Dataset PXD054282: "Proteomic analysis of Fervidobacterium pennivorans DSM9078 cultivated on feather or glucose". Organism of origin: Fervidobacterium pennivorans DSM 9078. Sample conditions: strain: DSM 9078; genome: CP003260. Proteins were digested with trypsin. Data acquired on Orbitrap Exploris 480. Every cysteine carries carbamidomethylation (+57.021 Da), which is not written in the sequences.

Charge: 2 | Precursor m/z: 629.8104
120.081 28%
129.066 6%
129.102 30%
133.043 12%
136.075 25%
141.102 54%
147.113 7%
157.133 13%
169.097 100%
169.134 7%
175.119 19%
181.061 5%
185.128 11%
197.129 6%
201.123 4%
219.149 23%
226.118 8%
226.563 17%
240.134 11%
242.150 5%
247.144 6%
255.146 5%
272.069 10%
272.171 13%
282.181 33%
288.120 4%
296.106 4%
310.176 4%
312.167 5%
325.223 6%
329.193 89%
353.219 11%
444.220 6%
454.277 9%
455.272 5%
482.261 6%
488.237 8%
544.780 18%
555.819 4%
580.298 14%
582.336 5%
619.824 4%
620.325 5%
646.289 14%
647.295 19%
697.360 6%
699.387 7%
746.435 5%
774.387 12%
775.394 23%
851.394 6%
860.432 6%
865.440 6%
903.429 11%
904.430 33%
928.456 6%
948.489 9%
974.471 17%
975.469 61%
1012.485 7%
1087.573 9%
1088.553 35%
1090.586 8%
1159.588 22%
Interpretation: FVM(ox)DVNNIYK
Estimated probability: 0.90
Mods: oxidation on M3
Molecular formula: C57H87N13O17S
Calculated monoisotopic mass: 1257.6064 Da
Explained intensity: 14%
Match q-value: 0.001
Source protein: DUF3242 domain-containing protein (Ferpe_1756, H9UE66)
Protein positions: 152-161
Organism: Fervidobacterium pennivorans
Stretches of unproven order: F1-V2, D4-I8
Peak labels:
mz,ion
120.081,imm. F
129.102,y1-H2O
136.075,imm. Y
147.113,y1
219.149,a2
247.144,b2
310.176,y2
865.440,y7
1012.485,y8